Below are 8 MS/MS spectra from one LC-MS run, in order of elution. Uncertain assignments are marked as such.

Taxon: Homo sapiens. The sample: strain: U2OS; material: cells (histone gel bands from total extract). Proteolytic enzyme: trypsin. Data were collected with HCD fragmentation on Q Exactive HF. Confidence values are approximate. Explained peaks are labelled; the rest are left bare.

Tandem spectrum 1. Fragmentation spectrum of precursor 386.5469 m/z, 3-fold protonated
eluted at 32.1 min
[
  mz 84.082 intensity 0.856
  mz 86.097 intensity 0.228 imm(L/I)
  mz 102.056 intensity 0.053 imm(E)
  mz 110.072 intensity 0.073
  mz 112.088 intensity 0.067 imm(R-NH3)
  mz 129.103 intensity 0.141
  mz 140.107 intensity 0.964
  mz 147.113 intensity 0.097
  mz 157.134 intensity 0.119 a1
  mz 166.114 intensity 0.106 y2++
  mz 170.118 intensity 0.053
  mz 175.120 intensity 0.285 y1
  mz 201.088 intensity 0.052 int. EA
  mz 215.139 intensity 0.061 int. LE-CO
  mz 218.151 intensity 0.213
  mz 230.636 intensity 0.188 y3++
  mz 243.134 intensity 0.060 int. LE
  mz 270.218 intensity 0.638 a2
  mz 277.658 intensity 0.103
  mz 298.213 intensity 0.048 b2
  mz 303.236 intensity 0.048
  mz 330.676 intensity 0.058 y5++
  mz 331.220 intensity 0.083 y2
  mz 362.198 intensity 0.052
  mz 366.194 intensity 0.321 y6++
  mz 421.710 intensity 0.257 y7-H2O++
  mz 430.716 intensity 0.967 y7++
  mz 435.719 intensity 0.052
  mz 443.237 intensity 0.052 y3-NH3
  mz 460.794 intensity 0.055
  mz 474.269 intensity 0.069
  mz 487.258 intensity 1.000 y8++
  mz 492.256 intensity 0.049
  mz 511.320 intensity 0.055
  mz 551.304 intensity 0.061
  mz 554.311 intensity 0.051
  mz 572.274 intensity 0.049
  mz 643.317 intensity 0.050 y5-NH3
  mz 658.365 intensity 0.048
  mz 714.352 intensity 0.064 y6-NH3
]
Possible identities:
1. K[Propionyl]LEAAEERR [85%]
Molecular formula: C48H84N16O17

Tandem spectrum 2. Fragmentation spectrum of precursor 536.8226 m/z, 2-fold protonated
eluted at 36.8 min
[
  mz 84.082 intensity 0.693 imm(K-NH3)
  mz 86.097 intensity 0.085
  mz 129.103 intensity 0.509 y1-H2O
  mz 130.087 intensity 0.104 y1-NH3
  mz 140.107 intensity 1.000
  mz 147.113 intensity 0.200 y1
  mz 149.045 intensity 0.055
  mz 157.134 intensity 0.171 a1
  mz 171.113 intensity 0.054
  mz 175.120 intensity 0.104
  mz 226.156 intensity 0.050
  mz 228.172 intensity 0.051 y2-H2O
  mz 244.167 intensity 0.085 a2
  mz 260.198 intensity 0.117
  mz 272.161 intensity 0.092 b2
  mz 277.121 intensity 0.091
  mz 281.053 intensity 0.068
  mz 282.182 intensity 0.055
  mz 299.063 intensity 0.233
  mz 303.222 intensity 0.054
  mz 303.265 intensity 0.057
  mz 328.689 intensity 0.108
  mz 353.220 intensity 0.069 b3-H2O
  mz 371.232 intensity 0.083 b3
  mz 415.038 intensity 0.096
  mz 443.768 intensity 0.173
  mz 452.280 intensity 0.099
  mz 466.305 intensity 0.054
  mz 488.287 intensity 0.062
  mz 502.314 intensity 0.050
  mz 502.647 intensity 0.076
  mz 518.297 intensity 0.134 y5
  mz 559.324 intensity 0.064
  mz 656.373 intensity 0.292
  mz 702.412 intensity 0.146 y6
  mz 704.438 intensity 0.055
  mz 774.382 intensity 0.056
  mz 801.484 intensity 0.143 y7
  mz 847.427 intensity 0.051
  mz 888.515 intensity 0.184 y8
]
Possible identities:
1. K[Propionyl]SVK[Propionyl]SANVK [80%]
2. [Propionyl]-KSVK[Propionyl]SANVK [5%]
Protein match: Protein DEK (DEK, P35659)
Protein positions: 275-283
Protein's organism: Homo sapiens

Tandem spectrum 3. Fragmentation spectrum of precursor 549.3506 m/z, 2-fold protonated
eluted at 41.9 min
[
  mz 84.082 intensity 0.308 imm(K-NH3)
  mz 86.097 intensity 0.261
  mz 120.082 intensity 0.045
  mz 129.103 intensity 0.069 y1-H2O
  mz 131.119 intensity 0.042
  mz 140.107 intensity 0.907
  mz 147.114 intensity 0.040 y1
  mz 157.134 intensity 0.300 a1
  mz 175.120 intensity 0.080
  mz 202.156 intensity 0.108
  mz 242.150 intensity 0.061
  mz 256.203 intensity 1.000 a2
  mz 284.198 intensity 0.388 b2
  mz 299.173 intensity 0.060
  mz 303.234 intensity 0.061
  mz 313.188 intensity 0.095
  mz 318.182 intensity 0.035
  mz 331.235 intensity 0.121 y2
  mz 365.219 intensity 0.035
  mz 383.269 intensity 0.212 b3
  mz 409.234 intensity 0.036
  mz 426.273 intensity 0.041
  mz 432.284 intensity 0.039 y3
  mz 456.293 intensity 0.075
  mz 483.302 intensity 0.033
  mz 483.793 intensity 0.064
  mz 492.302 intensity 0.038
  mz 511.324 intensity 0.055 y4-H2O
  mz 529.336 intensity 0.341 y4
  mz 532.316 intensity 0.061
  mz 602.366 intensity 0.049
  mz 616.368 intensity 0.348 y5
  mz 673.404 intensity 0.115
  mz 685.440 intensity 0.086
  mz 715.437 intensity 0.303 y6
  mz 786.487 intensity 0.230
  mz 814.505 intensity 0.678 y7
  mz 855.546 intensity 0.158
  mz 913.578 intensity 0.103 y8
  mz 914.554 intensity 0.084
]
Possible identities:
1. K[Propionyl]VVVSPTK[Propionyl]K [90%]
Molecular formula: C51H92N12O14
Protein match: Nucleolin (NCL, P19338)
Protein positions: 63-71
Protein's organism: Homo sapiens

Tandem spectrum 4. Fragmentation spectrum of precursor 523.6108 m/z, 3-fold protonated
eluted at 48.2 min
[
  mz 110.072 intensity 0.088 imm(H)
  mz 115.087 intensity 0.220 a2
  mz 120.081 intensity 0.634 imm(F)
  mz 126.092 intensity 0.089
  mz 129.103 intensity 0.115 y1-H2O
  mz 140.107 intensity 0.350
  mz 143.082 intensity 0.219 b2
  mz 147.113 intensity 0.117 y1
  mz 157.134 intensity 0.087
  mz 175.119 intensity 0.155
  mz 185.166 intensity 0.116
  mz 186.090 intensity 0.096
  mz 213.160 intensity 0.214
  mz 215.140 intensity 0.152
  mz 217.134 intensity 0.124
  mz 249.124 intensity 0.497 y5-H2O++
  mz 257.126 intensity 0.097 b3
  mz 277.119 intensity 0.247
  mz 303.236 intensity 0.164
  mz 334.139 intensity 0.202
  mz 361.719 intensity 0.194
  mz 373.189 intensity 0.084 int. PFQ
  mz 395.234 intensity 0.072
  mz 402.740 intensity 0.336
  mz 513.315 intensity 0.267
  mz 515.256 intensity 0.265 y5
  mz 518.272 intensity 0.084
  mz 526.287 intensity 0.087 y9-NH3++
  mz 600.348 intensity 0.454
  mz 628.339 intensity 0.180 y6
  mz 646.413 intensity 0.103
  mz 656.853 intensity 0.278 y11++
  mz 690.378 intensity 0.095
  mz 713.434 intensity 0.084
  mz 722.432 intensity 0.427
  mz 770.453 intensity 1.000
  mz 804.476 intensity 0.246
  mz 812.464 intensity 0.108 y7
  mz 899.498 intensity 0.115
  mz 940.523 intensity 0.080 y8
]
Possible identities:
1. AANPFQQK[Propionyl]LSGSHK [90%]
Molecular formula: C69H109N21O21
Protein match: Protein tweety homolog 3 (TTYH3, Q9C0H2)
Protein positions: 303-316
Protein's organism: Homo sapiens

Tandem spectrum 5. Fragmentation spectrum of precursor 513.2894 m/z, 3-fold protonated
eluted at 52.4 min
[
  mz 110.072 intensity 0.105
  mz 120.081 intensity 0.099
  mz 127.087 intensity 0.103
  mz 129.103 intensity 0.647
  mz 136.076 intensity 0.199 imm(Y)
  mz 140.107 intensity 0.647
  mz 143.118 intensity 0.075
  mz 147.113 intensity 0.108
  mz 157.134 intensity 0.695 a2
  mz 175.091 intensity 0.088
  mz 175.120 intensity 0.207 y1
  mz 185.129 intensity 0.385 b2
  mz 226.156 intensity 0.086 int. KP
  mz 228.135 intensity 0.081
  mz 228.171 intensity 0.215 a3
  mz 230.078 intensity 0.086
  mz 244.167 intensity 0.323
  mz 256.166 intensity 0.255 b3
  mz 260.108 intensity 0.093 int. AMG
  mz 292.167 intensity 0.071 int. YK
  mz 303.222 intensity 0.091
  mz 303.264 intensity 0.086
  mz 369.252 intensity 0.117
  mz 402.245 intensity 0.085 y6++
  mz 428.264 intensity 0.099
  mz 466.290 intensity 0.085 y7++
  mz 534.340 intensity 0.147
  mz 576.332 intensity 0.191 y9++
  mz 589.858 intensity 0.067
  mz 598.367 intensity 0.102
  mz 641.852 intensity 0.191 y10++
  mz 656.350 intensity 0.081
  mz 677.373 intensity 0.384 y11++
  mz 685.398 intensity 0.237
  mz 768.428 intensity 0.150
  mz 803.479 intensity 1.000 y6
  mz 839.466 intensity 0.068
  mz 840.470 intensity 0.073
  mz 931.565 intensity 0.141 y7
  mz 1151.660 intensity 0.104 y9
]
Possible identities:
1. ALAMGYKPK[Propionyl]AYLR [70%]

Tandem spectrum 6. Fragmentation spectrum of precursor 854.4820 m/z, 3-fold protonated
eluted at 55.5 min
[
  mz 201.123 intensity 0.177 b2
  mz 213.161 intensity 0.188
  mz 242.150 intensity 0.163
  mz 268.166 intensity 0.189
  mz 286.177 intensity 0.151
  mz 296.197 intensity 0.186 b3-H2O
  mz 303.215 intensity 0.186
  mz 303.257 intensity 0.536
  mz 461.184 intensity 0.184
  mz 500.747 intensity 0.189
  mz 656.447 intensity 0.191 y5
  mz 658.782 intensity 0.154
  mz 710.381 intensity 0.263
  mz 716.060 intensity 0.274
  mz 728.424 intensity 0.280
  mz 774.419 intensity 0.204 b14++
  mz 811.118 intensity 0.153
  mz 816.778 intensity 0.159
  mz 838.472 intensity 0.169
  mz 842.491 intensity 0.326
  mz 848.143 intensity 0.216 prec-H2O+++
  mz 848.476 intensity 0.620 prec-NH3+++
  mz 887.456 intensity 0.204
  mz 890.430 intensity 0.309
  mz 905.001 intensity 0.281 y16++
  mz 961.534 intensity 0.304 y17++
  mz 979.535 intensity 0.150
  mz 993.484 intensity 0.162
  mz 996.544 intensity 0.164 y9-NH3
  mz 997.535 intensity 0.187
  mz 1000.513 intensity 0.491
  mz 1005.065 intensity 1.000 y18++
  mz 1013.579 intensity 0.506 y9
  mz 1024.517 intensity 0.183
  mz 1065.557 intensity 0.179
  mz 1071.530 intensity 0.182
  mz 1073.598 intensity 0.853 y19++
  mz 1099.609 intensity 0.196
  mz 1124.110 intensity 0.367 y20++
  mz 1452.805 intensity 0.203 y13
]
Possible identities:
1. ISLTHSLTRVPINDGNGEAILK[Propionyl]R as its M+1 isotope [40%]

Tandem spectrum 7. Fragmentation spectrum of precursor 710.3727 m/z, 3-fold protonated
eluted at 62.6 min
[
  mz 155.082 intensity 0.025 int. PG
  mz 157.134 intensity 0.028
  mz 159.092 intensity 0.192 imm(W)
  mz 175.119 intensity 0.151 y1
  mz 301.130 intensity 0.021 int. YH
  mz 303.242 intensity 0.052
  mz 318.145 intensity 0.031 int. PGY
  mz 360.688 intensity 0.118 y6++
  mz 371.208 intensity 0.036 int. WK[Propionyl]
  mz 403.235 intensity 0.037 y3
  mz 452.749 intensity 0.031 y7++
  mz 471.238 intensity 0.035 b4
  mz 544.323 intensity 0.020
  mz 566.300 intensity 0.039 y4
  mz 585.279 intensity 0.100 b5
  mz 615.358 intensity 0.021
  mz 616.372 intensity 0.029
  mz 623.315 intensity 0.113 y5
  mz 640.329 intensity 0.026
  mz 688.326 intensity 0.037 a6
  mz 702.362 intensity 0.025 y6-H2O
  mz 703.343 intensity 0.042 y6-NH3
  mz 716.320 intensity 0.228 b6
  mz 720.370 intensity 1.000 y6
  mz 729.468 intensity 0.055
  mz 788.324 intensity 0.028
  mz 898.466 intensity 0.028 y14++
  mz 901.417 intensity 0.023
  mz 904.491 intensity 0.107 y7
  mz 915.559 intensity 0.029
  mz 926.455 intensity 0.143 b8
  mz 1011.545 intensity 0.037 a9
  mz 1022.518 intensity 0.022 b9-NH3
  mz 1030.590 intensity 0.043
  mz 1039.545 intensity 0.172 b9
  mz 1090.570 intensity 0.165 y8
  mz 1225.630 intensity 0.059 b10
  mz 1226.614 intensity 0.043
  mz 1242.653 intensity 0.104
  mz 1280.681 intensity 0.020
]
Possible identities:
1. AVYHNMPLIWK[Propionyl]PGYLDR [90%]
Molecular formula: C101H149N25O24S
Protein match: Small ribosomal subunit protein mS27 (MRPS27, Q92552)
Protein positions: 242-258
Protein's organism: Homo sapiens

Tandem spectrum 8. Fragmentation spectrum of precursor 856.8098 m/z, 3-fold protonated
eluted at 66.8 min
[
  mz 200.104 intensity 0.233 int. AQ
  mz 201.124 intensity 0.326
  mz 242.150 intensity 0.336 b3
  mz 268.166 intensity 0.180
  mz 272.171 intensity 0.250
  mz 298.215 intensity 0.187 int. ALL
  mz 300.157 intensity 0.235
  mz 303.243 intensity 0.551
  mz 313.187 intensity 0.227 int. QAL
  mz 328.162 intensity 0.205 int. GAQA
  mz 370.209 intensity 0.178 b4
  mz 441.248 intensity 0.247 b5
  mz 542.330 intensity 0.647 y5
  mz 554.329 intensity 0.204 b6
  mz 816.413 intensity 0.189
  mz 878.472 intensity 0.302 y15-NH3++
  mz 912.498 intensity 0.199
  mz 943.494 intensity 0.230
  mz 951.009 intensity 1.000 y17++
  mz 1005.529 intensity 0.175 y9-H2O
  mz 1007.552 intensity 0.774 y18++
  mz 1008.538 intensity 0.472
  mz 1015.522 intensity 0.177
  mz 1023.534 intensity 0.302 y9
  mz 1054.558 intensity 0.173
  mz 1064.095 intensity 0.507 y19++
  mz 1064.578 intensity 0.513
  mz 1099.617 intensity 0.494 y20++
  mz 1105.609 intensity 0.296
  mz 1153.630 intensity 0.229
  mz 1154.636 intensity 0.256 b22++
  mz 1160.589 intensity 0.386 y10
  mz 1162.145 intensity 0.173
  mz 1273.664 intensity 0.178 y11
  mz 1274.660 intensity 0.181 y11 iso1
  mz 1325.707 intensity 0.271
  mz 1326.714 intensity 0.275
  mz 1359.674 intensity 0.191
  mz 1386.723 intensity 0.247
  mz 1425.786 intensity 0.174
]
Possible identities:
1. LGAQALLGAAK[Propionyl]MLLHSEQHPGQLK as its M+1 isotope [40%]